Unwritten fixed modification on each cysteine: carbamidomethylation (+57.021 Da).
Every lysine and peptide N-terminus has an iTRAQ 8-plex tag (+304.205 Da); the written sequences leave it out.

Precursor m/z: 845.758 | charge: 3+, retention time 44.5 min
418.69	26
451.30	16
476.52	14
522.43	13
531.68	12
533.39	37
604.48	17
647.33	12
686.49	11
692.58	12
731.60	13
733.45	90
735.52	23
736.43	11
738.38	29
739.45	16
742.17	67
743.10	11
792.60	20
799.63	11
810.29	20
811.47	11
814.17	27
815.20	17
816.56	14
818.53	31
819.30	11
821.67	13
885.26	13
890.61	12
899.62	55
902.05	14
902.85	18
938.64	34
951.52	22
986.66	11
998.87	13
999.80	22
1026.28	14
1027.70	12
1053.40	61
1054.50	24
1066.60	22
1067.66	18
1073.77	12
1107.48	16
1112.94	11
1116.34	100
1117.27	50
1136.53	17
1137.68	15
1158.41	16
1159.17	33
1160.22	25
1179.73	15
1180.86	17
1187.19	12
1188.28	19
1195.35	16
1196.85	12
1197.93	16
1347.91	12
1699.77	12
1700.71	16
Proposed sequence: SACDTVDTW[+15.9949]LDDTAKGR - 75%
Observed mass: 2534.252 Da
Peak assignments:
418.69	26 ?
451.30	16 ?
476.52	14 y6^2
522.43	13 ?
531.68	12 ?
533.39	37 y11^3
604.48	17 ?
647.33	12 ?
686.49	11 ?
692.58	12 ?
731.60	13 ?
733.45	90 ?
735.52	23 y4
736.43	11 y4 isotope
738.38	29 b4
739.45	16 b4 isotope
742.17	67 y10^2
743.10	11 ?
792.60	20 ?
799.63	11 y11^2
810.29	20 ?
811.47	11 ?
814.17	27 ?
815.20	17 ?
816.56	14 ?
818.53	31 y5-H2O
819.30	11 ?
821.67	13 ?
885.26	13 ?
890.61	12 y13-H2O^2
899.62	55 y13^2
902.05	14 ?
902.85	18 ?
938.64	34 b6
951.52	22 y6
986.66	11 ?
998.87	13 ?
999.80	22 ?
1026.28	14 ?
1027.70	12 ?
1053.40	61 b7
1054.50	24 b7 isotope
1066.60	22 y7
1067.66	18 y7 isotope
1073.77	12 ?
1107.48	16 ?
1112.94	11 ?
1116.34	100 ?
1117.27	50 ?
1136.53	17 b8-H2O
1137.68	15 b8-H2O isotope
1158.41	16 ?
1159.17	33 ?
1160.22	25 ?
1179.73	15 y8
1180.86	17 ?
1187.19	12 ?
1188.28	19 ?
1195.35	16 ?
1196.85	12 ?
1197.93	16 ?
1347.91	12 ?
1699.77	12 b12
1700.71	16 b12 isotope

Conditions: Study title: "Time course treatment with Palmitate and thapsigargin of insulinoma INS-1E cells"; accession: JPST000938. The sample derives from Rattus rattus. Recorded for this sample: material: INS-1E insulinoma cells; strain: INS-1E. The digesting enzyme was trypsin. The instrument was LTQ Orbitrap Velos, and the fragmentation method was CID. The fragment scans are low resolution (about ±0.5 m/z).